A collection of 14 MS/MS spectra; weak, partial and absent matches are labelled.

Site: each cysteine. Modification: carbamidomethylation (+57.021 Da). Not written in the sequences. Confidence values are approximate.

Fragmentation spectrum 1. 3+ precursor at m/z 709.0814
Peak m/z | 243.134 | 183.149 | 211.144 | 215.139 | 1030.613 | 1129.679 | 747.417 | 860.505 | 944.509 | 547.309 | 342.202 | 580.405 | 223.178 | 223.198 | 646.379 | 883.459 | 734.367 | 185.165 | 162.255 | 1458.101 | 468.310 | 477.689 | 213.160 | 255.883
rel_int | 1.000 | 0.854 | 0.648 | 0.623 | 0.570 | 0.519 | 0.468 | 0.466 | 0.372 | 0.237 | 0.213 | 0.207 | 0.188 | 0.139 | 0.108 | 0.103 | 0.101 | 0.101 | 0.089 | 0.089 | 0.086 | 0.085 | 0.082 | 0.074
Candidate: LPIMEGNKIVGIITVTDLAK - strong, 90%
Molecular formula: C96H169N23O28S
Error: -0.2 ppm
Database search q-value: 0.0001
Source protein: Putative signal transduction protein with CBS domains (NVIE_006340, A0A060HDR3)
Explained peaks:
183.149,a2
185.165,int IV-CO
211.144,b2
213.160,int IV
215.139,int IT
547.309,y5
646.379,y6
747.417,y7
860.505,y8
883.459,b8
1030.613,y10
1129.679,y11

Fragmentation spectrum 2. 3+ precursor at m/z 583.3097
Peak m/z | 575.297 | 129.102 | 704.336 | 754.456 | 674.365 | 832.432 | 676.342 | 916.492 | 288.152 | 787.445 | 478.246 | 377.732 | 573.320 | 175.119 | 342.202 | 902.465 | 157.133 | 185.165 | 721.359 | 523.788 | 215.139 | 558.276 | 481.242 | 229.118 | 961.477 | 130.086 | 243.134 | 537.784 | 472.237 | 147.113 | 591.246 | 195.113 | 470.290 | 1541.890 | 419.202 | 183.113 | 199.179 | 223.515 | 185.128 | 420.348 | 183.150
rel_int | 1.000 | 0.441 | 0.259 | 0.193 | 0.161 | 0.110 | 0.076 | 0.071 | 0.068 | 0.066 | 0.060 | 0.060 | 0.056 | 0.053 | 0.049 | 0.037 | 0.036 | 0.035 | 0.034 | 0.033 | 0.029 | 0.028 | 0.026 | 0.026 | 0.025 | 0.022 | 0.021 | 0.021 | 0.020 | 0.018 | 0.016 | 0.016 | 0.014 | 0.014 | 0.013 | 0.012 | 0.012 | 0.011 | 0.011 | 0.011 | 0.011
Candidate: DFRDGIKEIVPTAMR - very strong, 99%
Molecular formula: C76H126N22O23S
Error: -0.8 ppm
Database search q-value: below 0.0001
Source protein: AAA family ATPase, CDC48 subfamily (cdc48-1, A0A060HGR4)
Explained peaks:
175.119,y1
215.139,int EI-CO
243.134,int EI
288.152,y5^2
342.202,int EIV
419.202,b3
472.237,b8-H2O^2
478.246,y4
481.242,b8^2
537.784,b9^2
558.276,y5-NH3
575.297,y5
591.246,b5
674.365,y6
676.342,a6
704.336,b6
787.445,y7
832.432,b7
916.492,y8
961.477,b8

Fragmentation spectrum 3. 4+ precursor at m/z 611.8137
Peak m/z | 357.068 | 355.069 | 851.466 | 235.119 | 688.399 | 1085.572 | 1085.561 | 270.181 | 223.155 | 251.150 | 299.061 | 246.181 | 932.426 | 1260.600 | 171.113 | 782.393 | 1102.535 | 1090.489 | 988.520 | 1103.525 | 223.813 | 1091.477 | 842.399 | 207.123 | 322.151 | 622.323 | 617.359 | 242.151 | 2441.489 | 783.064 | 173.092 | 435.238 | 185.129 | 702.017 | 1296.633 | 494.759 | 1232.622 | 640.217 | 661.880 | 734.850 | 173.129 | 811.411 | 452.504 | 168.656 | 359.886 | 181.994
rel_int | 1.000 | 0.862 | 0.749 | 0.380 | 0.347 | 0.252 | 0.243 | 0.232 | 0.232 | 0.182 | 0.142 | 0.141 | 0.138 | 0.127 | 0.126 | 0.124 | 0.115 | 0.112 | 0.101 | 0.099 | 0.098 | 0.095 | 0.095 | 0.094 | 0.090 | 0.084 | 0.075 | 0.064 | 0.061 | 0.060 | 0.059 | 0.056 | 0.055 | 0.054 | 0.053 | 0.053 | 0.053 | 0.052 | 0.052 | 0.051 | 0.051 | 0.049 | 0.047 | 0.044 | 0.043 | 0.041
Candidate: VGIATNYRNPDGTPHYAVNSAVK - strong, 90%
Molecular formula: C107H166N32O34
Error: +0.5 ppm
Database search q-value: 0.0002
Source protein: Uncharacterized protein (NVIE_008080, A0A060HIA2)
Explained peaks:
242.151,int GIA
246.181,y2
270.181,b3
494.759,y9^2
617.359,y6
622.323,y12^2
688.399,y7
702.017,y19^3
782.393,y22^3
851.466,y8
988.520,y9
1085.572,y10

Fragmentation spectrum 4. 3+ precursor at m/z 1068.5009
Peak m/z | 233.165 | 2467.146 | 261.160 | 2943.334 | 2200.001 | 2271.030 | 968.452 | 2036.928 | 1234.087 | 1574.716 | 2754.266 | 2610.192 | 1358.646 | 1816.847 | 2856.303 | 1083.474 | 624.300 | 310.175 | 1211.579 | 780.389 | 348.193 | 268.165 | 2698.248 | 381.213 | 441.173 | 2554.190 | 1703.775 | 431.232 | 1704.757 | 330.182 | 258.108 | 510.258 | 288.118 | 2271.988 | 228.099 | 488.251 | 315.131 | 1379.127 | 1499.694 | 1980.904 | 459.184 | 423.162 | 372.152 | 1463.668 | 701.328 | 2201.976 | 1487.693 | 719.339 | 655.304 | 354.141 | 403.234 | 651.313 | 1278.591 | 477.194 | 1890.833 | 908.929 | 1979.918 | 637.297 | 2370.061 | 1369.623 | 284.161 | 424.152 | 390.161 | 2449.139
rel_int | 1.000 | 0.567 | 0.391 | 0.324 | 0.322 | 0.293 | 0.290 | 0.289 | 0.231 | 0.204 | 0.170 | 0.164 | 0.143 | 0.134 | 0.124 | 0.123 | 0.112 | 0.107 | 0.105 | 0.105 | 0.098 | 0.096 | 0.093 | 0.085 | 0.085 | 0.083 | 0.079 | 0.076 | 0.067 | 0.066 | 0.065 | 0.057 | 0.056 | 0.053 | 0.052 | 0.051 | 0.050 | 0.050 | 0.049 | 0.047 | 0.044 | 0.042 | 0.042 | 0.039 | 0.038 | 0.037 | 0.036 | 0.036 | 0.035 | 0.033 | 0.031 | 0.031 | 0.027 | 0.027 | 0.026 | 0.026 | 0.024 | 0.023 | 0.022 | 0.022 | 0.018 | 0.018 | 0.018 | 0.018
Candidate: FISTGSGSPVAYGYLESEFKDGMGVNEAYK - very strong, 99%
Molecular formula: C144H211N33O48S
Error: +0.1 ppm
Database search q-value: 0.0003
Source protein: Proteasome subunit beta (psmB2, A0A060HI51)
Explained peaks:
233.165,a2
261.160,b2
268.165,int PVA
284.161,int SPV
310.175,y2
315.131,int NEA
330.182,b3-H2O
348.193,b3
381.213,y3
431.232,b4-H2O
488.251,b5-H2O
510.258,y4
624.300,y5
651.313,int PVAYGY
719.339,b8-H2O
780.389,y7
908.929,y16^2
968.452,y9
1083.474,y10
1211.579,y11
1234.087,y22^2
1358.646,y12
1369.623,b14-H2O
1463.668,y28-NH3^2
1487.693,y13
1574.716,y14
1703.775,y15
1816.847,y16
1979.918,y17
2036.928,y18
2200.001,y19
2271.030,y20
2449.139,y22-H2O
2467.146,y22
2554.190,y23
2698.248,y25
2856.303,y27
2943.334,y28

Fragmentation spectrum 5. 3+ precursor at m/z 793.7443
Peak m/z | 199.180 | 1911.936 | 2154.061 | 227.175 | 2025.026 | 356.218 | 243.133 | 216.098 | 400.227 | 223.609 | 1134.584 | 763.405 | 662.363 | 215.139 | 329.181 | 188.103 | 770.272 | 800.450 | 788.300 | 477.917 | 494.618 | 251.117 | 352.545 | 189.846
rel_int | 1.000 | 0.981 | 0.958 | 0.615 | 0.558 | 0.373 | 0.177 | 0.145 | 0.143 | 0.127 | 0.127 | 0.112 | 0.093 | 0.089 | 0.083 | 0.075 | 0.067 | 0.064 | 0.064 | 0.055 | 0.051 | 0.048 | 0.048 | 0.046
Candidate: NTLAGVESSKGGATTEITYVGAPR - weak, 60%; alternatively something else - weak, 40%
Explained peaks:
188.103,a2
216.098,b2
329.181,b3
400.227,y4
662.363,y6
763.405,y7

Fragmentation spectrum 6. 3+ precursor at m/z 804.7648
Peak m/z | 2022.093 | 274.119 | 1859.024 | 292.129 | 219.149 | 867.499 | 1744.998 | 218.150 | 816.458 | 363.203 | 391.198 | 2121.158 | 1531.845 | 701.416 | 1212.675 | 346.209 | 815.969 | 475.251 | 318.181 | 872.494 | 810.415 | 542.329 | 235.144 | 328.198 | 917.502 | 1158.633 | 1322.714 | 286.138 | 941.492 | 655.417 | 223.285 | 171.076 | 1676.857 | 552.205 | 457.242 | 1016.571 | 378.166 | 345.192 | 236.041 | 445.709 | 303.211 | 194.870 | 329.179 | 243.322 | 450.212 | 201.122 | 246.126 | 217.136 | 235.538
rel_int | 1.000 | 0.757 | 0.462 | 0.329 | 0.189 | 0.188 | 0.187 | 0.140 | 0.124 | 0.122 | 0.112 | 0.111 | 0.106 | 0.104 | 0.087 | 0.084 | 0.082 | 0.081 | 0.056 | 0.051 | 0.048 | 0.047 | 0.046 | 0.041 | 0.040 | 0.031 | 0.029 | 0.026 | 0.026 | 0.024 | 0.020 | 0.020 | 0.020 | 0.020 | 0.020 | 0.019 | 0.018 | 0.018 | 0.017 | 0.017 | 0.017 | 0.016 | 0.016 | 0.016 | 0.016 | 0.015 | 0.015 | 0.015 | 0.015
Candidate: GSFVYDIVYRPVVTDLLEQAK - very strong, 99%
Molecular formula: C112H174N26O33
Error: -0.5 ppm
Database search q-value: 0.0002
Source protein: Shikimate dehydrogenase (NADP(+)) (aroE, A0A060HDI1)
Explained peaks:
201.122,y2-NH3
218.150,y2
274.119,b3-H2O
292.129,b3
328.198,y3-H2O
329.179,y3-NH3
346.209,y3
363.203,a4
378.166,int VYD
391.198,b4
457.242,y4-H2O
475.251,y4
701.416,y6
815.969,y14^2
816.458,y7
872.494,y15^2
917.502,y8
1016.571,y9
1212.675,y11
1531.845,y13
1859.024,y16
2022.093,y17
2121.158,y18

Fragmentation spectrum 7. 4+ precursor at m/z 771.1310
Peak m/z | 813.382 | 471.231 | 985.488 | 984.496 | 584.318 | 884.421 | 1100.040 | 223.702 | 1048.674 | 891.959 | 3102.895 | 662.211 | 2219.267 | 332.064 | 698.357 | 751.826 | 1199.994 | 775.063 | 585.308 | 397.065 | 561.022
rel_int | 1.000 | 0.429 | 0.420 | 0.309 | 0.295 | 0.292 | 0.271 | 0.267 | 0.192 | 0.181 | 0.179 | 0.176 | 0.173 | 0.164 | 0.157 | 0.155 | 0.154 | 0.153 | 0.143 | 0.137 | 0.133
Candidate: RDQALNDATEGQFGEEPRPEVRPNVEK - strong, 90%
Molecular formula: C129H205N41O47
Error: +1.2 ppm
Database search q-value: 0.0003
Source protein: Uncharacterized protein (NVIE_028700, A0A060HPT3)
Explained peaks:
471.231,b4
584.318,b5
698.357,b6
813.382,b7
884.421,b8
891.959,y15^2
984.496,y17^2

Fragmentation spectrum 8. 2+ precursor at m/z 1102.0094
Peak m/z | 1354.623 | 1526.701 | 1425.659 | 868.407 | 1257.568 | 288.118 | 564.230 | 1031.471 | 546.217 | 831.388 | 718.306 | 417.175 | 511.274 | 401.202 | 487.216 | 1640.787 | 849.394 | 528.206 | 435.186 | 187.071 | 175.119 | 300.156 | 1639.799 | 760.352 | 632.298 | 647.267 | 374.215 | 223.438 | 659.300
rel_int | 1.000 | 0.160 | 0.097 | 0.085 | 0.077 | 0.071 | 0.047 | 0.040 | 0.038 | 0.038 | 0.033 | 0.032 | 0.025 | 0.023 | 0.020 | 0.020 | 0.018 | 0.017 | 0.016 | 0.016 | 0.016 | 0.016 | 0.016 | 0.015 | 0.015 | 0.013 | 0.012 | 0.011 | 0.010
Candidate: EFTGEITAPPEYPMEHAQR - very strong, 99%
Molecular formula: C97H143N25O32S
Error: -0.4 ppm
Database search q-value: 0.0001
Source protein: Sulfurtransferase (NVIE_000340, A0A060HM05)
Explained peaks:
175.119,y1
187.071,int GE
288.118,int TGE
300.156,int GEI
374.215,y3
401.202,int TGEI
417.175,b4-H2O
435.186,b4
487.216,int PPEY
511.274,y4
546.217,b5-H2O
564.230,b5
659.300,b6-H2O
760.352,b7-H2O
831.388,b8-H2O
849.394,b8
868.407,y7
1031.471,y8
1257.568,y10
1354.623,y11
1425.659,y12
1526.701,y13
1639.799,y14

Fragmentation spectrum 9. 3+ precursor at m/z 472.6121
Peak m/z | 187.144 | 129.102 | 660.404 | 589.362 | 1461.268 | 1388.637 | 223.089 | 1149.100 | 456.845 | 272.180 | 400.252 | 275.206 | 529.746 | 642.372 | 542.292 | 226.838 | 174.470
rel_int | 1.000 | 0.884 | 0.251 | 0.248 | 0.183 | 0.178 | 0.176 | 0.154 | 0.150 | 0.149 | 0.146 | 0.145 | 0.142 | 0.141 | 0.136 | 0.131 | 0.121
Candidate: TLKDIANASNIKK - strong, 90%
Molecular formula: C61H110N18O20
Error: +0.1 ppm
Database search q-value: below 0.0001
Source protein: Transcription initiation factor IIB (tfb1, A0A060HC45)
Explained peaks:
129.102,y1-H2O
187.144,a2
275.206,y2
589.362,y5
642.372,b6
660.404,y6

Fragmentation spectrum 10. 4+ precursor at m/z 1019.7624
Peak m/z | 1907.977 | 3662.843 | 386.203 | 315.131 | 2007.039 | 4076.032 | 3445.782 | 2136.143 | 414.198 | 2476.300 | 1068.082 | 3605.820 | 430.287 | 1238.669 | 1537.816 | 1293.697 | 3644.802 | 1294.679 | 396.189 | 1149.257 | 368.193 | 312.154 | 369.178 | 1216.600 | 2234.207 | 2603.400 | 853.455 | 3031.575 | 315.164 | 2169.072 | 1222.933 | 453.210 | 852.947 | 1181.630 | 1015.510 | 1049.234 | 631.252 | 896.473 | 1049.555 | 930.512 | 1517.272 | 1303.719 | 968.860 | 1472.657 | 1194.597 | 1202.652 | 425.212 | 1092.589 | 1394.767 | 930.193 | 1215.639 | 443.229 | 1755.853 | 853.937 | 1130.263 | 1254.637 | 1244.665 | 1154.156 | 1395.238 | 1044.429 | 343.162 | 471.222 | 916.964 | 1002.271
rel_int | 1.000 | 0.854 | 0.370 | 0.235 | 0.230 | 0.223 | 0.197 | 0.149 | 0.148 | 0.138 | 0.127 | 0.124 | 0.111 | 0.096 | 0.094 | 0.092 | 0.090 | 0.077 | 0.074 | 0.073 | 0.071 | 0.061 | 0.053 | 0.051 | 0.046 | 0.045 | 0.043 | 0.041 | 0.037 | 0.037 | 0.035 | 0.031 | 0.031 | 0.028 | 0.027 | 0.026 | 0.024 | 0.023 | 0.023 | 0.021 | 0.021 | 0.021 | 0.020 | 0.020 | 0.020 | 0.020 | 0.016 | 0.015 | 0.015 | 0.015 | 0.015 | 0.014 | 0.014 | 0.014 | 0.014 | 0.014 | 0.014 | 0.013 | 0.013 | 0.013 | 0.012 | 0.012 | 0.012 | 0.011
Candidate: AGEGVGCGNEIEDAIKNGAVKVPSWPLYYALNTGDVRR - very strong, 99%
Molecular formula: C178H279N51O57S
Error: -0.4 ppm
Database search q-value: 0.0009
Source protein: Uncharacterized protein (NVIE_013660, A0A060HJZ5)
Explained peaks:
315.131,b4
343.162,int GEGV
386.203,a5
396.189,b5-H2O
414.198,b5
430.287,y3
443.229,y11^3
453.210,b6-H2O
471.222,b6
631.252,b7
853.455,y14-H2O^2
853.937,y14-NH3^2
930.193,y25^3
930.512,y8
1015.510,parent-NH3^4
1044.429,b11
1049.234,y28^3
1068.082,y18^2
1130.263,y30^3
1149.257,y31^3
1181.630,y21^2
1238.669,y22^2
1254.637,y34^3
1293.697,y23-H2O^2
1394.767,y25^2
1472.657,b15
1537.816,y13
1907.977,y16
2007.039,y17
2169.072,b22
2234.207,y19
2476.300,y22
3445.782,y31
3605.820,y32
3644.802,y33-H2O
3662.843,y33
4076.032,parent

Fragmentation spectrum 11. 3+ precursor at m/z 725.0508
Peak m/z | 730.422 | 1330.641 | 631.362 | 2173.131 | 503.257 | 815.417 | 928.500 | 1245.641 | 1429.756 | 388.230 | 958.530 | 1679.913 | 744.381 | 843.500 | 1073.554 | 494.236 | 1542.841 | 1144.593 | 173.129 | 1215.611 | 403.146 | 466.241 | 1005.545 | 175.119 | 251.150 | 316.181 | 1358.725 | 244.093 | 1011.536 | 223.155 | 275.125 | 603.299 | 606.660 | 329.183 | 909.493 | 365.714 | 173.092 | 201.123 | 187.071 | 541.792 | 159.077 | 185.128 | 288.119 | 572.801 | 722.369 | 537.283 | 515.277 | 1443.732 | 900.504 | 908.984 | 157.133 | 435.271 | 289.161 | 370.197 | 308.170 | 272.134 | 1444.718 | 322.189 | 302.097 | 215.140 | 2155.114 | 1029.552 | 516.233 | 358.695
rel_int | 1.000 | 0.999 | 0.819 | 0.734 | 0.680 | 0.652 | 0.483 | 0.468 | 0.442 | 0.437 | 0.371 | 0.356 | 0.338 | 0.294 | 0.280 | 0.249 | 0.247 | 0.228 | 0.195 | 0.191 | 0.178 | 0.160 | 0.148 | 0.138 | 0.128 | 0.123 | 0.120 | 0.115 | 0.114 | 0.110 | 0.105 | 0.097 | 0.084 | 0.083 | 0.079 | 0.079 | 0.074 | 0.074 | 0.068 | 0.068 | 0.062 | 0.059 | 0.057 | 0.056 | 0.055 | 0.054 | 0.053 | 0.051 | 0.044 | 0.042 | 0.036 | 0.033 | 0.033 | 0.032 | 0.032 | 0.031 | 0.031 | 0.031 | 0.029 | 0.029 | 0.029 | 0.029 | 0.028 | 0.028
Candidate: GEGIHHIAITADDIVKDVNR - very strong, 99%
Molecular formula: C93H153N29O31
Error: +0.8 ppm
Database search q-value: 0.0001
Source protein: Methylmalonyl-CoA epimerase (NVIE_028610, A0A060HPR9)
Explained peaks:
157.133,int IA-CO
159.077,a2
173.092,int TA
175.119,y1
185.128,int IA
187.071,b2
215.140,int IT
223.155,int IH-CO
244.093,b3
251.150,int IH
272.134,y2-NH3
275.125,int HH
288.119,int TAD
289.161,y2
302.097,int ADD
308.170,int GIH
316.181,y5^2
322.189,int HIA
365.714,y6^2
388.230,y3
403.146,int TADD
435.271,int HIAI
466.241,a5
494.236,b5
503.257,y4
515.277,b10^2
537.283,y9^2
541.792,b11-H2O^2
572.801,y10^2
722.369,b14^2
730.422,y6
744.381,b7
815.417,b8
843.500,y7
900.504,a9
908.984,y16^2
909.493,y16^2 iso1
928.500,b9
958.530,y8
1011.536,b10-H2O
1029.552,b10
1073.554,y9
1144.593,y10
1215.611,b12
1245.641,y11
1330.641,b13
1358.725,y12
1429.756,y13
1443.732,b14
1542.841,y14
1679.913,y15
2173.131,parent

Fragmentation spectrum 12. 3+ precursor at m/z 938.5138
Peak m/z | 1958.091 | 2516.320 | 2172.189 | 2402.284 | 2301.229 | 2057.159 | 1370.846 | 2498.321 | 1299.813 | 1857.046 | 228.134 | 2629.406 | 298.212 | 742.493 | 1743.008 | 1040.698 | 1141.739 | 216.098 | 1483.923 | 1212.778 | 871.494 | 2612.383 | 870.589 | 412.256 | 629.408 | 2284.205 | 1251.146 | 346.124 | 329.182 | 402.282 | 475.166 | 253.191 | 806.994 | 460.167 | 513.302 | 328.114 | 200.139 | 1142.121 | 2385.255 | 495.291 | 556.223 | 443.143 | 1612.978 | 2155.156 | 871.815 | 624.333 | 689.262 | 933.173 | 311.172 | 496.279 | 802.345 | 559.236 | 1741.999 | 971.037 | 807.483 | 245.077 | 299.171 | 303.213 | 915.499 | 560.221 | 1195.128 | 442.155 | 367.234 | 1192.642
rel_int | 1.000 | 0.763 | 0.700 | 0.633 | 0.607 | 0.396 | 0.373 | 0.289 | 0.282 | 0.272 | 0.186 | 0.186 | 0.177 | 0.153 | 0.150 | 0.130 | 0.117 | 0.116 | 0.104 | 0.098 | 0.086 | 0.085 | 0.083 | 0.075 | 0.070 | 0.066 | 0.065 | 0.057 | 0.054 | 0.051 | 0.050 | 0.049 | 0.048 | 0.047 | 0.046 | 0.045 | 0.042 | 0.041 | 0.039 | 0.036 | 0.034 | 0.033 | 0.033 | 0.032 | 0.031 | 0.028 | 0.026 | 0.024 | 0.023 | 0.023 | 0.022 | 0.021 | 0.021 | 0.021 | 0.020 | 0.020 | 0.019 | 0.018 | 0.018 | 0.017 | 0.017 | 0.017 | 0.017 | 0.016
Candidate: ALLNTEDVTDEEIASATGLKINIVRK - very strong, 99%
Molecular formula: C121H209N33O43
Error: +0.5 ppm
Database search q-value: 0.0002
Source protein: Transcription factor E (tfe, A0A060HLC0)
Explained peaks:
200.139,int LN-CO
216.098,int NT
228.134,int LN
245.077,int ED
298.212,b3
303.213,y2
311.172,int LNT-H2O
328.114,int TED-H2O
329.182,int LNT
346.124,int TED
402.282,y3
412.256,b4
460.167,int NTED
475.166,int TDEE
495.291,b5-H2O
496.279,b5-NH3
513.302,b5
624.333,b6-H2O
629.408,y5
742.493,y6
806.994,y15^2
870.589,y7
971.037,y18-NH3^2
1040.698,y9
1141.739,y10
1142.121,y21-H2O^2
1192.642,y22-H2O^2
1212.778,y11
1299.813,y12
1370.846,y13
1483.923,y14
1612.978,y15
1857.046,y17
1958.091,y18
2057.159,y19
2155.156,y20-NH3
2172.189,y20
2284.205,y21-NH3
2301.229,y21
2385.255,y22-NH3
2402.284,y22
2498.321,y23-H2O
2516.320,y23
2612.383,y24-NH3
2629.406,y24

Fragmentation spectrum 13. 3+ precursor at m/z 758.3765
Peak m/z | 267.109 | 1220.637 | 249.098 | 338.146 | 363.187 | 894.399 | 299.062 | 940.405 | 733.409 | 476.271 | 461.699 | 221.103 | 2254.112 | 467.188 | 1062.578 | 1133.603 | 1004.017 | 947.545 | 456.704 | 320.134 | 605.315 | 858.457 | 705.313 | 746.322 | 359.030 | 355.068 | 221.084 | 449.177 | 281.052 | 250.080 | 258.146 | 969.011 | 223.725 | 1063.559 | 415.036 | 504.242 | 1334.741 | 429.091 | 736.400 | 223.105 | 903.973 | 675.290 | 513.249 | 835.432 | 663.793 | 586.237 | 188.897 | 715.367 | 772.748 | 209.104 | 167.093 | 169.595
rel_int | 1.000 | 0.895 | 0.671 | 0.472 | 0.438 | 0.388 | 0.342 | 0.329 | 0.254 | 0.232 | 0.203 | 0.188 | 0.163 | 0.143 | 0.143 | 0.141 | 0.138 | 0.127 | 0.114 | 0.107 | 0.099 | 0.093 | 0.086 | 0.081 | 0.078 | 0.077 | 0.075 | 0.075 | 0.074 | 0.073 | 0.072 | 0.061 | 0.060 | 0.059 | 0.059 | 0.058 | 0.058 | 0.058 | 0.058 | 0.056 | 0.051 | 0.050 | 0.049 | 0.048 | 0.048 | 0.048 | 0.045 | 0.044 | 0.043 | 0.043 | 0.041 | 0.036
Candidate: EHAEHAAGHLSADTIKEISEK - very strong, 99%
Molecular formula: C96H153N29O35
Error: -0.3 ppm
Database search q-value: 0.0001
Source protein: Uncharacterized protein (NVIE_014250, A0A060HK41)
Explained peaks:
209.104,int HA
249.098,b2-H2O
258.146,y2-H2O
267.109,b2
320.134,b3-H2O
338.146,b3
363.187,y3
449.177,b4-H2O
461.699,b9-H2O^2
467.188,b4
476.271,y4
586.237,b5-H2O
605.315,y5
663.793,b13^2
675.290,b6
705.313,b14-H2O^2
715.367,y20^3
733.409,y6
746.322,b7
835.432,y16^2
903.973,y17^2
940.405,b9
947.545,y8
1004.017,y19^2
1062.578,y9
1133.603,y10
1220.637,y11

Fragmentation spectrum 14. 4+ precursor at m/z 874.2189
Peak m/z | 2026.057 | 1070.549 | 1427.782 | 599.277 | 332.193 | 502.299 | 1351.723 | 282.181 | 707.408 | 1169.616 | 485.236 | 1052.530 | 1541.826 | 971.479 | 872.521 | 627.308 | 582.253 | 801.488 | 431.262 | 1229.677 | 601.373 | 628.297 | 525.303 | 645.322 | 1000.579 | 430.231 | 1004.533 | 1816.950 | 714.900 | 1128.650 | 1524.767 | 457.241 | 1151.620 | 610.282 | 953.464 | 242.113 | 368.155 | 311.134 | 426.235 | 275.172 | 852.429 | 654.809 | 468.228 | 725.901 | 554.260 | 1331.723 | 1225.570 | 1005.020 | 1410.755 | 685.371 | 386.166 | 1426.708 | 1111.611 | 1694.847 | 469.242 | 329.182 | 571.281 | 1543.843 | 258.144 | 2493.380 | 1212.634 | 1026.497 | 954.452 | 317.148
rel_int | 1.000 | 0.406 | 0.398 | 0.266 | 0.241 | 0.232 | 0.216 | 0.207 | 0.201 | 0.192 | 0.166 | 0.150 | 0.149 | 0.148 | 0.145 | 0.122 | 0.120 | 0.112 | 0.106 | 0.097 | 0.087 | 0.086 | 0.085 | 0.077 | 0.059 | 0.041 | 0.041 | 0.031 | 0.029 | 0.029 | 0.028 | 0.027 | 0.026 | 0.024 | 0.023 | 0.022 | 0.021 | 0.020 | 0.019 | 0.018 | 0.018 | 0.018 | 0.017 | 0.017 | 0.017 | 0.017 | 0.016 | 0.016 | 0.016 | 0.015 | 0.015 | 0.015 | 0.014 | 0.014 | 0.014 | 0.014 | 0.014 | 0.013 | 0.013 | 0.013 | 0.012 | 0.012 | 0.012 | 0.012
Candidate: ITNTGSAPATGVVVTVPGSSGVNPTTQQASLVAVGQK - very strong, 99%
Molecular formula: C149H253N43O53
Error: +1.2 ppm
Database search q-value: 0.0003
Source protein: CARDB domain-containing protein (NVIE_028570, A0A060HUM0)
Explained peaks:
242.113,int PGS
258.144,y2-NH3
275.172,y2
317.148,int TNT
329.182,b3
332.193,y3
386.166,int PGSSG
426.235,int PATGV
430.231,b4
431.262,y4
469.242,b5-H2O
485.236,int PGSSGV
502.299,y5
525.303,int PATGVV
601.373,y6
627.308,b7-H2O
628.297,b7-NH3
645.322,b7
801.488,y8
872.521,y9
953.464,b11-H2O
954.452,b11-NH3
971.479,b11
1000.579,y10
1004.533,y21-H2O^2
1005.020,y21-NH3^2
1052.530,b12-H2O
1070.549,b12
1111.611,y11-NH3
1128.650,y11
1151.620,b13-H2O
1169.616,b13
1229.677,y12
1351.723,b15-H2O
1410.755,y14-NH3
1427.782,y14
1541.826,y15
2026.057,y21

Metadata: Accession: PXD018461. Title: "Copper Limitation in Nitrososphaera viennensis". In terms of species, the sample is from Nitrososphaera viennensis EN76. The digest was prepared with trypsin. Mass spectrometer used: Q Exactive Plus. The software merged each recognised isotope cluster into one peak at charge 1.